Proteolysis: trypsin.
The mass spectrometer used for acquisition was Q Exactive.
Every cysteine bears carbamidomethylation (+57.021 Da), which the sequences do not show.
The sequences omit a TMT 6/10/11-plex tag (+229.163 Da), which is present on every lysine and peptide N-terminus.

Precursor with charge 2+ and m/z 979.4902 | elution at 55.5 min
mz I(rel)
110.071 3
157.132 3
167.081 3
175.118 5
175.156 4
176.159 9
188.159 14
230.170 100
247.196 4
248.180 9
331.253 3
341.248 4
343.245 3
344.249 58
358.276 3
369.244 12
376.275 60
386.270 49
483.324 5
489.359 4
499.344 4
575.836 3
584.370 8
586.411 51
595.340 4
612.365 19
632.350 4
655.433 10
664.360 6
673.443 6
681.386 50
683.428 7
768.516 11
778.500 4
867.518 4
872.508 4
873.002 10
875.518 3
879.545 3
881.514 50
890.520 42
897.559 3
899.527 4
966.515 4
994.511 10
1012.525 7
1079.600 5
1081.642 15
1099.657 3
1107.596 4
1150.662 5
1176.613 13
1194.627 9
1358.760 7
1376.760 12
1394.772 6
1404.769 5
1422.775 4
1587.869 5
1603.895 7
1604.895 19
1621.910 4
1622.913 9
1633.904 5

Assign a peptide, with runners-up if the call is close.
RPES[Phospho]PSEIS[Phospho]PIK
Confidence in the match: 0.99

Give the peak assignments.
y1 376.275
y2 489.359
y3 586.411
b1 386.270
b2 483.324
b3 612.365
y4-H3PO4 655.433
y5-H3PO4 768.516
y6-H3PO4 897.559
y8-H3PO4 1081.642
b3-NH3 595.340
b4-H3PO4 681.386
b7-H3PO4 994.511
b8-H3PO4 1107.596
a1 358.276
a3 584.370
cleaved tag 230.170